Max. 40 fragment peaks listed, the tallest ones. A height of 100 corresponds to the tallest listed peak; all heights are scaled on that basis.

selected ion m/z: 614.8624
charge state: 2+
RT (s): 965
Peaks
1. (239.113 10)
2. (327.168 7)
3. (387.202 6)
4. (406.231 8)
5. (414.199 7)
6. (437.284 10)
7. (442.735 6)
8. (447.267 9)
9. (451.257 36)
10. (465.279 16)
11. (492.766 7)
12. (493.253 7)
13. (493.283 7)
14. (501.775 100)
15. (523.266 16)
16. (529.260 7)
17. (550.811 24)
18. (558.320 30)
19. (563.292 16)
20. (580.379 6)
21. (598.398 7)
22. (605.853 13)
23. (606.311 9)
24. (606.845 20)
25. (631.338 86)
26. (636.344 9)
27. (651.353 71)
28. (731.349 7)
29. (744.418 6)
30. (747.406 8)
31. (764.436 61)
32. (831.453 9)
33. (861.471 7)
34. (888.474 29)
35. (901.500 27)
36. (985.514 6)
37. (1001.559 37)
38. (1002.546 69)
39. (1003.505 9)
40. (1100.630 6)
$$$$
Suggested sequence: IITHISNFRK, firm, 99%
Chemical formula: C56H93N17O14
Calculated mass: 1227.7088 Da
Intensity explained: 57%
Bond coverage: 5 of 9
Precursor neutral mass: 1227.710 Da
Order not fixed by the main ion series: S6-K10
Fragment annotation:
int. TH 239.11
a4 437.28
y7-NH3 2+ 442.74
b4-H2O 447.27
y7 2+ 451.26
b4 465.28
y8-H2O 2+ 492.77
y8 2+ 501.78
y9 2+ 558.32
p-H2O 2+ 605.85
y5 651.35
y6-NH3 747.41
y6 764.44
y7 901.50
y8-NH3 985.51
y8 1002.55

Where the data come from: Derived from Flavobacterium sp. F52. Cultures harvested at mid-late growth, lysed by boiling in LDS buffer, single SDS-PAGE gel band excised, reduced/alkylated, trypsin digested; nanoLC-ESI-MS/MS on Orbitrap Fusion, 60 min gradient, 25 cm column; MaxQuant LFQ. Sample details: material: whole cells; medium: minimal A medium with glucose. Peptides were generated by digestion with trypsin. Instrument for these spectra: Orbitrap Fusion.